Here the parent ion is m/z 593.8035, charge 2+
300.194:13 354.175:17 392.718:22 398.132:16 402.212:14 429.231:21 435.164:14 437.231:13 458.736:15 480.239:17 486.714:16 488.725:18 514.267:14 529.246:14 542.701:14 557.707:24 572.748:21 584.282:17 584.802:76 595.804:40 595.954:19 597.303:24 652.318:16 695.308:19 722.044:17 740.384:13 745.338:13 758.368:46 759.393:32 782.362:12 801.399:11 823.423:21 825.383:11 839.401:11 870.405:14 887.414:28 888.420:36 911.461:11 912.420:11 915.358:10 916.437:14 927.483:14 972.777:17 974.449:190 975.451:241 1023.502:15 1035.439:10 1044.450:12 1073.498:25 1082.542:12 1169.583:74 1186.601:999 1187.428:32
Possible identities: no confident match
Precursor neutral mass: 1185.592 Da

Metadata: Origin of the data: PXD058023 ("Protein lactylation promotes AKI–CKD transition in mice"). The biological source of the sample is Mus musculus. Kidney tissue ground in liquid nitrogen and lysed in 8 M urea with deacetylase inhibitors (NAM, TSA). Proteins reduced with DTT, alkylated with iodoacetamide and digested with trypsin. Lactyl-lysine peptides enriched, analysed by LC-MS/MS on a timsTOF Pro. Experimental condition: material: kidney. The digest was prepared with trypsin. For these measurements the instrument was timsTOF Pro. Fragments with a clear isotope pattern were recalculated as singly charged ions.